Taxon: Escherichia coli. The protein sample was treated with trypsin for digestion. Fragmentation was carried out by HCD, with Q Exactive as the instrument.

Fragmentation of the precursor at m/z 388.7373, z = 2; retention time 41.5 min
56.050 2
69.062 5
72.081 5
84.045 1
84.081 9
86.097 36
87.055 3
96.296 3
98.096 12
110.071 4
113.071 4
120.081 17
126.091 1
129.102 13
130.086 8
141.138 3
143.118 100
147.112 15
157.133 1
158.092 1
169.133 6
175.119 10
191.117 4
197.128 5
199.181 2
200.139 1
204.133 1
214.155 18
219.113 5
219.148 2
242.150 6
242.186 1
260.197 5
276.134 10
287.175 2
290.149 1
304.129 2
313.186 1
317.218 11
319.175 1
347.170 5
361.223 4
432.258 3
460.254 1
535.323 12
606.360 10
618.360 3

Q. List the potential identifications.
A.
1. [Carbamidomethyl]-LAFAGLK (confidence 90%)

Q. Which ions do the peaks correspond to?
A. immonium K-NH3 (84.081) | immonium L/I (86.097) | immonium F (120.081) | y1-H2O (129.102) | y1-NH3 (130.086) | a1 (143.118) | y1 (147.112) | internal AF-CO (191.117) | a2 (214.155) | internal AF (219.113) | b2 (242.150) | y2-H2O (242.186) | y2 (260.197) | internal FAG (276.134) | internal AFA (290.149) | y3 (317.218) | internal AFAG (347.170) | a3 (361.223) | a4 (432.258) | b4 (460.254) | y5 (535.323) | y6 (606.360)

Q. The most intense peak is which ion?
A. The ion at m/z 143.118 is a1, corresponding to the first residue (L), charge 1+, minus CO.